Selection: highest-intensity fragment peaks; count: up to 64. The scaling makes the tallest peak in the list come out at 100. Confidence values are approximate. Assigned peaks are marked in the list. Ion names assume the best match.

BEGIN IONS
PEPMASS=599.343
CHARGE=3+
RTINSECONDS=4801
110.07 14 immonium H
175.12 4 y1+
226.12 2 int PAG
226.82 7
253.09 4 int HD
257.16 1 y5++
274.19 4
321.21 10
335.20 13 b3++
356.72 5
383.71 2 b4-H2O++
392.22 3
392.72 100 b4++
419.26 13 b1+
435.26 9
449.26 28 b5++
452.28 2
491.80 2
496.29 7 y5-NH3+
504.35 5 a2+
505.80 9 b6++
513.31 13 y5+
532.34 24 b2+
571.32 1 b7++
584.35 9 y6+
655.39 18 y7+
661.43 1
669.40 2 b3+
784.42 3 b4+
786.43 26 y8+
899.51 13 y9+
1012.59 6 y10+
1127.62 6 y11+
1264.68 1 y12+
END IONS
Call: [TMTpro]-NLHDLLMAAPAGLR
Certainty: 99%
Precursor neutral mass: 1795.007 Da | Order not fixed by the main ion series: P10-L13

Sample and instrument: Digestion was done with trypsin. Mass spectrometer: Orbitrap Fusion Lumos.